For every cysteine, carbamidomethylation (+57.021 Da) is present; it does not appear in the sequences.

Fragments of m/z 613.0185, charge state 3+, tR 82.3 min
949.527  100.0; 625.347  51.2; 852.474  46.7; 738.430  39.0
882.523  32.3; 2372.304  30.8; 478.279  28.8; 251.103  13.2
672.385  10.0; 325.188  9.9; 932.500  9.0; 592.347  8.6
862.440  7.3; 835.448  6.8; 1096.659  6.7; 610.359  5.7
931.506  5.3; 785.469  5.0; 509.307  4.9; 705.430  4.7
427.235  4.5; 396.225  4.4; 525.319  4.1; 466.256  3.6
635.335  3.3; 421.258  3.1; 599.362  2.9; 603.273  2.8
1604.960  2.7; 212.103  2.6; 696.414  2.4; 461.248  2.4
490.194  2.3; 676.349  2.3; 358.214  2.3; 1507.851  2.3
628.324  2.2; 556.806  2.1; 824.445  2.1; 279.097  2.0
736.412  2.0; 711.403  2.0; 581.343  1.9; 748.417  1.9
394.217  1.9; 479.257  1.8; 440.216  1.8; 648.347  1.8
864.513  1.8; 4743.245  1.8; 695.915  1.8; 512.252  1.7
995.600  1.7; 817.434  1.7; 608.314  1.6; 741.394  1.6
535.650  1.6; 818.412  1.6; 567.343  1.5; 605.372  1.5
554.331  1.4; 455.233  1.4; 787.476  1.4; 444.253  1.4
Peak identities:
882.523 y7
672.385 y5
1096.659 y9
785.469 y6
525.319 y4
1604.960 y14
696.414 y12-NH3++
628.324 b6
824.445 b8-H2O
695.915 y12-H2O++
995.600 y8
741.394 b7
605.372 y10++
Candidate: MTPVQAITIPLFLQHK
Confidence: strong
Formula: C86H141N21O21S
Error: +0.3 ppm
Intensity explained: 14%
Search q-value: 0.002
Neutral mass: 1836.034 Da
Residues the ladder does not order: M1-T2, P3-A6, L13-K16

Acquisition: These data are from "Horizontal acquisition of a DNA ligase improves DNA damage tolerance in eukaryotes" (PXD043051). organism=Adineta vaga. Sample conditions: material: whole animal soluble protein extract. Proteolysis was carried out with trypsin. Acquisition was done on timsTOF Pro.